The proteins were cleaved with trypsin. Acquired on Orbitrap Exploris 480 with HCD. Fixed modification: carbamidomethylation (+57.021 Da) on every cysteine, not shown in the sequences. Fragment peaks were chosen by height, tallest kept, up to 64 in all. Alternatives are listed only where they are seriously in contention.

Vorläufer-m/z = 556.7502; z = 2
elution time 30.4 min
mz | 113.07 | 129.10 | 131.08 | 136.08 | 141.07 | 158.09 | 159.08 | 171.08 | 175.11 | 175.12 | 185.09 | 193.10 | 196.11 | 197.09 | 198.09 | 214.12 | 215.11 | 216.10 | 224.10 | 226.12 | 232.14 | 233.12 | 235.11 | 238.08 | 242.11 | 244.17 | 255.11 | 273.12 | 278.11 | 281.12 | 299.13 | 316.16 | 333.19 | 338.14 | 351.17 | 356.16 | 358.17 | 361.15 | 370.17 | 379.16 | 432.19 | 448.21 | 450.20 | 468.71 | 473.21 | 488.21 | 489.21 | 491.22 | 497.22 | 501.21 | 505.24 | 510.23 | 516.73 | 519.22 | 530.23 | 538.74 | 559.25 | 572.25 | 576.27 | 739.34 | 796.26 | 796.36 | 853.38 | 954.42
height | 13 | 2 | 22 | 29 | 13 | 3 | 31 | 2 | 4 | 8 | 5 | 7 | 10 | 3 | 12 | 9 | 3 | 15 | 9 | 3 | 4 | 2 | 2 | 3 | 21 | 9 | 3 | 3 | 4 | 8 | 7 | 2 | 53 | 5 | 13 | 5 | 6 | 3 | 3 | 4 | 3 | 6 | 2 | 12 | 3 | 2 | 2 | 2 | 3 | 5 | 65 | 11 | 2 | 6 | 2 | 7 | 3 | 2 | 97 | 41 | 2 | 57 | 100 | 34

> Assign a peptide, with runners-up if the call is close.
GTTGGYAGDTGR - confident, 99%

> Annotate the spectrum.
131.08 a2
136.08 immonium Y
141.07 b2-18
158.09 y1-17
159.08 b2
175.12 y1
198.09 internal TGG-18
215.11 y2-17
216.10 internal TGG
232.14 y2
235.11 internal YA
242.11 b3-18
278.11 internal GGY
299.13 b4-18
316.16 y3-17
333.19 y3
356.16 b5-18
370.17 y7^2
379.16 internal TGGY
448.21 y4
468.71 y10-18^2
488.21 y5-17
505.24 y5
519.22 b6-18
559.25 y6-17
576.27 y6
739.34 y7
796.36 y8
853.38 y9
954.42 y10

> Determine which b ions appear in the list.
b2.